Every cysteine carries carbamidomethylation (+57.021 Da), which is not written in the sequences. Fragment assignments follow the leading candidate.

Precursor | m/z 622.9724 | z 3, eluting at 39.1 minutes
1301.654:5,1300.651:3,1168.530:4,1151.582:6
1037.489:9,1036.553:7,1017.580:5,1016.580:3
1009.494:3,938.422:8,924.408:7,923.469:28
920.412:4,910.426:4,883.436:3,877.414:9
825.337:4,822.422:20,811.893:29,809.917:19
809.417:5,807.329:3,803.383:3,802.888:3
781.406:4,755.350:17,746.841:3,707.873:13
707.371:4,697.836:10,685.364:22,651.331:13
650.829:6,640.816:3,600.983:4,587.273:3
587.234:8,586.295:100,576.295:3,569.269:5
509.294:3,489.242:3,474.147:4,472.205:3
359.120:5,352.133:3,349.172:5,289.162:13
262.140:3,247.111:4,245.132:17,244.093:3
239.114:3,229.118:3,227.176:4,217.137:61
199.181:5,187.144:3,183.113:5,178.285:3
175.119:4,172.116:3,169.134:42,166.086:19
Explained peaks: {"175.119": "y1", "289.162": "y2", "489.242": "y4", "586.295": "y5", "685.364": "y6", "822.422": "y7", "923.469": "y8", "1036.553": "y9", "1151.582": "y10", "576.295": "y10++", "640.816": "y11++", "697.836": "y12++", "755.350": "y13++", "811.893": "y14++", "877.414": "y15++", "245.132": "b2", "746.841": "y13-NH3++", "802.888": "y14-H2O++", "803.383": "y14-NH3++", "217.137": "a2", "229.118": "int. LD", "239.114": "int. TH", "244.093": "int. NE", "359.120": "int. DNE", "472.205": "int. LDNE", "474.147": "int. DNED"}
Likeliest peptide: IMLDNEDITHVPAENR
Confidence: confident, 99%
Mass error: +0.6 ppm | Matched intensity: 60% | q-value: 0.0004 | Species: Escherichia coli | Precursor neutral mass: 1865.895 Da

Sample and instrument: The analysed material came from Escherichia coli. Sample details: run type: fraction series; strain: K12; material: affinity pull-down eluate from cell lysate; genotype: SPA-tagged yacL; treatment: anti-FLAG pull-down, bait YacL; extract: sulfo-SDA crosslinked tryptic peptides, peptide size exclusion fraction; fraction: SEC fraction 09. Enzyme used for proteolysis: trypsin. Measurements were performed with Orbitrap Fusion Lumos as the instrument.